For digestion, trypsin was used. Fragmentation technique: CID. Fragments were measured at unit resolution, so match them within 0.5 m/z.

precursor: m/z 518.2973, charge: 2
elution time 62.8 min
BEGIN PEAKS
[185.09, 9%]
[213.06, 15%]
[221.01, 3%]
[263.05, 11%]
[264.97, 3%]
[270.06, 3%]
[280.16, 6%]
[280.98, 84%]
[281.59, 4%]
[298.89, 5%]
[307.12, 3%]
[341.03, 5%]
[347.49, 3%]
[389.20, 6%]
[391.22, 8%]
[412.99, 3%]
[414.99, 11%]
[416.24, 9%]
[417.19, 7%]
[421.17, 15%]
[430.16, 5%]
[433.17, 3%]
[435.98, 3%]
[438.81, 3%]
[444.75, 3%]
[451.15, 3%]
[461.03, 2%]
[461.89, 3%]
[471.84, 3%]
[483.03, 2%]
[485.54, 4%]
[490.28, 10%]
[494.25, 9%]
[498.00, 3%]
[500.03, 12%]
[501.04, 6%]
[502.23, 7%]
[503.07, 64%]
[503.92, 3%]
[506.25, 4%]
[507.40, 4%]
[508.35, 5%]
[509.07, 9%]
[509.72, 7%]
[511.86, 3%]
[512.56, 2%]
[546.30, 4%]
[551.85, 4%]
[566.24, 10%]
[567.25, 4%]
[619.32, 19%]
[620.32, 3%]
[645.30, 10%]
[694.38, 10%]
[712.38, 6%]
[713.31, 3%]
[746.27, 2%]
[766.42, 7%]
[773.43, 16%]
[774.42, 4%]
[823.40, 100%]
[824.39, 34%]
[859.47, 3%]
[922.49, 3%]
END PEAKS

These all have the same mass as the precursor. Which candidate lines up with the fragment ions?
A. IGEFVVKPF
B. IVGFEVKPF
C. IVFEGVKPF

B fits best. The number of matched b and y ions is 10 for A, 15 for B and 11 for C.

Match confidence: 99%
Labelled peaks:
| m/z | ion |
|---|---|
| 185.09 | a2 |
| 213.06 | b2 |
| 263.05 | y2 |
| 270.06 | b3 |
| 389.20 | a4 |
| 391.22 | y3 |
| 490.28 | y4 |
| 509.07 | p-H2O++ |
| 546.30 | b5 |
| 619.32 | y5 |
| 620.32 | y5 isotope |
| 645.30 | b6 |
| 766.42 | y6 |
| 773.43 | b7 |
| 774.42 | b7 isotope |
| 823.40 | y7 |
| 824.39 | y7 isotope |
| 922.49 | y8 |